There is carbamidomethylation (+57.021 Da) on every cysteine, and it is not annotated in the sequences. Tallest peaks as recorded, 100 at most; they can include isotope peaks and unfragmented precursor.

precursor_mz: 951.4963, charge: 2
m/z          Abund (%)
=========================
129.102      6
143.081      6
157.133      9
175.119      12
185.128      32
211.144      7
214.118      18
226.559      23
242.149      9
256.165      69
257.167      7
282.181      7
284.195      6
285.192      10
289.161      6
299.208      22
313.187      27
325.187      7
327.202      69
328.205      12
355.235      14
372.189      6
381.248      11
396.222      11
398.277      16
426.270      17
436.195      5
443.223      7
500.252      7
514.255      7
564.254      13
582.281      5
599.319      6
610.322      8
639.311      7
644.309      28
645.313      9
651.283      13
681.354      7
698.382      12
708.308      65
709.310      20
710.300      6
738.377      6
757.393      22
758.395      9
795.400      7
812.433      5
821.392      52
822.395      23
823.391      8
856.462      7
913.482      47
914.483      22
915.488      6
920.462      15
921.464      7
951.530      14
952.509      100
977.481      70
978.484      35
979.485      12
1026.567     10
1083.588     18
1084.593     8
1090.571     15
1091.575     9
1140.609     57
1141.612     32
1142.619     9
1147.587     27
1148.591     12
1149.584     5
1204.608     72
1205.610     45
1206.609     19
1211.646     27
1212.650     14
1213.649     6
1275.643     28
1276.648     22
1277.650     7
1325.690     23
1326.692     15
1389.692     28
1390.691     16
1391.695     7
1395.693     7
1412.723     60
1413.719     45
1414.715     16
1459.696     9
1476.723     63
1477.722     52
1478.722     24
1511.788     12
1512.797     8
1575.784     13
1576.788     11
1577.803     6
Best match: LAAAVSNAGGLGVIGSGAM[Oxidation]NR, 99%
Mods: oxidation on M19
Calculated monoisotopic mass: 1900.9789 Da
Matched intensity: 86%
Cleavages seen: 18 of 20
Organism: Fervidobacterium pennivorans
Neutral mass: 1900.978 Da
Order not shown by the fragments: L1-A2, G17-A18
Peak assignments: internal-AA at 143.081; a(2) at 157.133; y(1) at 175.119; b(2) at 185.128; internal-AAA at 214.118; internal-AAV at 242.149; b(3) at 256.165; b(3) iso1 at 257.167; y(2) at 289.161; a(4) at 299.208; internal-AAAV at 313.187; b(4) at 327.202; b(4) iso1 at 328.205; internal-AVSN at 372.189; a(5) at 398.277; b(5) at 426.270; y(3) at 436.195; y(5) at 564.254; b(7)-NH3 at 610.322; y(7)-CH4SO at 644.309; y(7)-CH4SO iso1 at 645.313; y(6) at 651.283; b(8)-NH3 at 681.354; b(8) at 698.382; y(7) at 708.308; y(7) iso1 at 709.310; b(9)-NH3 at 738.377; y(8)-CH4SO at 757.393; y(8)-CH4SO iso1 at 758.395; b(10)-NH3 at 795.400; b(10) at 812.433; y(8) at 821.392; y(8) iso1 at 822.395; y(8) iso2 at 823.391; y(9)-CH4SO at 856.462; y(10)-CH4SO at 913.482; y(10)-CH4SO iso1 at 914.483; y(10)-CH4SO iso2 at 915.488; y(9) at 920.462; y(9) iso1 at 921.464; y(10) at 977.481; y(10) iso1 at 978.484; y(10) iso2 at 979.485; y(11)-CH4SO at 1026.567; y(12)-CH4SO at 1083.588; y(12)-CH4SO iso1 at 1084.593; y(11) at 1090.571; y(11) iso1 at 1091.575; y(13)-CH4SO at 1140.609; y(13)-CH4SO iso1 at 1141.612; y(13)-CH4SO iso2 at 1142.619; y(12) at 1147.587; y(12) iso1 at 1148.591; y(13) at 1204.608; y(13) iso1 at 1205.610; y(13) iso2 at 1206.609; y(14)-CH4SO at 1211.646; y(14)-CH4SO iso1 at 1212.650; y(14)-CH4SO iso2 at 1213.649; y(14) at 1275.643; y(14) iso1 at 1276.648; y(14) iso2 at 1277.650; y(15)-CH4SO at 1325.690; y(15)-CH4SO iso1 at 1326.692; y(15) at 1389.692; y(15) iso1 at 1390.691; y(15) iso2 at 1391.695; y(16)-CH4SO at 1412.723; y(16)-CH4SO iso1 at 1413.719; y(16)-CH4SO iso2 at 1414.715; y(16)-NH3 at 1459.696; y(16) at 1476.723; y(16) iso1 at 1477.722; y(16) iso2 at 1478.722; y(17)-CH4SO at 1511.788; y(17)-CH4SO iso1 at 1512.797; y(17) at 1575.784; y(17) iso1 at 1576.788; y(17) iso2 at 1577.803

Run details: organism=Fervidobacterium pennivorans DSM 9078. Conditions of this sample: strain: DSM 9078; genome: CP003260. Proteins were subjected to digestion with trypsin. Instrument of acquisition: Orbitrap Exploris 480.